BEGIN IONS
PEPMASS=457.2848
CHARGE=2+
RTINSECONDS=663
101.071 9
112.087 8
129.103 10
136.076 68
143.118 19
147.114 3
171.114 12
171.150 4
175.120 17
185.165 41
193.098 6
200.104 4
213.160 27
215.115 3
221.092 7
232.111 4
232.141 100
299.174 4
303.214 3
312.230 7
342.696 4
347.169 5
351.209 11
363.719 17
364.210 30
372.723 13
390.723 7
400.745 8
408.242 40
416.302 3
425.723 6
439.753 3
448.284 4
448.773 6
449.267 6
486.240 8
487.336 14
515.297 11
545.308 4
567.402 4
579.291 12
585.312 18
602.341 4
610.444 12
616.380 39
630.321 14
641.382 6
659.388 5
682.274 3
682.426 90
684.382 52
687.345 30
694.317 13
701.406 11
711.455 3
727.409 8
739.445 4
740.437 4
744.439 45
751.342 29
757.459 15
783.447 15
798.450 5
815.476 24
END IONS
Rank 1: LVVVRDGR
Probability correct: 99%
Molecular formula: C39H72N14O11 | Calculated monoisotopic mass: 912.5505 Da | Precursor error: +5.0 ppm | Explained intensity: 44% | Backbone bonds with an ion: 6 of 7 | Protein: Diguanylate cyclase (GGDEF) domain-containing protein (SAMN02745219_02483, A0A1M6J154) | Observed mass: 912.555 Da | Residues the ladder does not order: V4-R5
Explained peaks:
* 112.087 = R-17 immonium
* 175.120 = y1
* 185.165 = a2
* 213.160 = b2
* 215.115 = y2-17
* 232.141 = y2
* 312.230 = b3
* 342.696 = y6-17^2
* 347.169 = y3
* 351.209 = y6^2
* 400.745 = y7^2
* 448.284 = precursor-18^2
* 448.773 = precursor-17^2
* 486.240 = y4-17
* 567.402 = b5
* 585.312 = y5-17
* 602.341 = y5
* 682.426 = b6
* 684.382 = y6-17
* 701.406 = y6
* 711.455 = a7
* 739.445 = b7
* 783.447 = y7-17

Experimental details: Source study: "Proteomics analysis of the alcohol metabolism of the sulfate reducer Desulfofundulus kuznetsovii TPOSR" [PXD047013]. The biological source of the sample is Desulfofundulus sp. TPOSR. Sample conditions: strain: TPOSR (DSM 110707); genome: GCF_011393055.1; material: cells; treatment: lactate (20 mM) as electron donor; time: mid-exponential phase. Proteolytic enzyme: trypsin. How were the spectra acquired? On Orbitrap Exploris 480, using HCD.